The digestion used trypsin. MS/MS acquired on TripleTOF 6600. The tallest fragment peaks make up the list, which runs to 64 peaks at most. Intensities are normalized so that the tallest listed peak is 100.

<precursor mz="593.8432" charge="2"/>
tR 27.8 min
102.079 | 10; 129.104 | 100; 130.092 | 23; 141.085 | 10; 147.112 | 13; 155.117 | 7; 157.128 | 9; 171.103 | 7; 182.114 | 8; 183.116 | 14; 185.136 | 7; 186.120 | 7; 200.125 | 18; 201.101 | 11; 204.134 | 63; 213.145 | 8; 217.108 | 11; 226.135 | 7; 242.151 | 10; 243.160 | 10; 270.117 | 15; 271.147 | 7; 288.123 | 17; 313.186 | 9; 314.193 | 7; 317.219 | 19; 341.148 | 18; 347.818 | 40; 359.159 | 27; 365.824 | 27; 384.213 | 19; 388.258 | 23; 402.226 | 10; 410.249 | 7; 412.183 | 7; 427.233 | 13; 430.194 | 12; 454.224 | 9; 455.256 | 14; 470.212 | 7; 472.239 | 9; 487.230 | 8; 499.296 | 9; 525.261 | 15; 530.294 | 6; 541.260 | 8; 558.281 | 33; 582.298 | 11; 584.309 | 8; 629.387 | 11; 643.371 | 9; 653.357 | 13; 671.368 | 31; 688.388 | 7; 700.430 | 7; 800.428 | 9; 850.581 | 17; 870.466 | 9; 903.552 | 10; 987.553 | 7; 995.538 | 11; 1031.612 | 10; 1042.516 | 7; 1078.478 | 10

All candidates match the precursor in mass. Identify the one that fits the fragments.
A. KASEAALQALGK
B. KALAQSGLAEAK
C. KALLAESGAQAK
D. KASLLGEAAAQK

KASEAALQALGK, labeled A. Ion types: b and y; matched: 10 for A, 2 for B, 2 for C and 2 for D.

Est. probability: 99%
Fragment matches:
  204.13 y2
  558.28 b6
  671.37 b7
  388.26 y4
  317.22 y3
  183.12 b2-NH3
  147.11 y1
  427.23 b9-NH3^2
  653.36 b7-H2O
  629.39 y6
  242.15 int ALG
  499.30 y5-NH3
  313.19 int ALQ
  643.37 a7
  870.47 b9
  541.26 b6-NH3
  987.55 y10
  700.43 y7
  530.29 a6